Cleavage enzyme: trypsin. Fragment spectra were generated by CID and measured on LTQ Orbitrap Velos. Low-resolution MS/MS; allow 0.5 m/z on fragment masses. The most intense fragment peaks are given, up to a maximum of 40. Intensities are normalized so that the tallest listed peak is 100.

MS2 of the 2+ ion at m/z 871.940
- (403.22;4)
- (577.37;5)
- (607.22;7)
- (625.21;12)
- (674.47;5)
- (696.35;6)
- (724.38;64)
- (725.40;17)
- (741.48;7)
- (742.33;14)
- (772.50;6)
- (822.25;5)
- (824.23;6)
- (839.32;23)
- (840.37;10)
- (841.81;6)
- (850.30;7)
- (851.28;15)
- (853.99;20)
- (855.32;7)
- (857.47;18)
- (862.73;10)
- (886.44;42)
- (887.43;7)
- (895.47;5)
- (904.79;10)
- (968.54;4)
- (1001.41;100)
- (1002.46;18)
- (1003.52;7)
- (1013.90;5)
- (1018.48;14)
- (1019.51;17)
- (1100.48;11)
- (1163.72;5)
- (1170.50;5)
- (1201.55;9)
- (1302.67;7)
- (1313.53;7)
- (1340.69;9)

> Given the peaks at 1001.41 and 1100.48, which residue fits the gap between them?
Between the peaks lies a gap of 99.07, matching valine (V), for which the residue mass is 99.07.

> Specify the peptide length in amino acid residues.
It contains 15 residues.

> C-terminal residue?
Arginine (R).

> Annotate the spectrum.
[(403.22, "y3"), (625.21, "b5-H2O"), (674.47, "y6"), (724.38, "b6-H2O"), (725.40, "b6-H2O 13C"), (742.33, "b6"), (839.32, "b7-H2O"), (840.37, "b7-H2O 13C"), (857.47, "b7"), (862.73, "precursor-H2O²⁺"), (886.44, "y8"), (887.43, "y8 13C"), (1001.41, "y9"), (1002.46, "y9 13C"), (1100.48, "y10"), (1170.50, "b10"), (1201.55, "y11"), (1302.67, "y12"), (1340.69, "b12")]

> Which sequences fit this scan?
{"C(+125.05)VLTTVDPDTGIIDR": 0.99}

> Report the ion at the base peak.
For m/z 1001.41, the assignment is y9: the last 9 residues (DPDTGIIDR), charge 1+.

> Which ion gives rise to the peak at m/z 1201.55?
m/z 1201.55, ion y11, the last 11 residues (TVDPDTGIIDR), charge 1+.

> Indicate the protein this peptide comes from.
Mitochondrial amidoxime reducing component 2 (Mtarc2, Q922Q1), residues 274 to 288.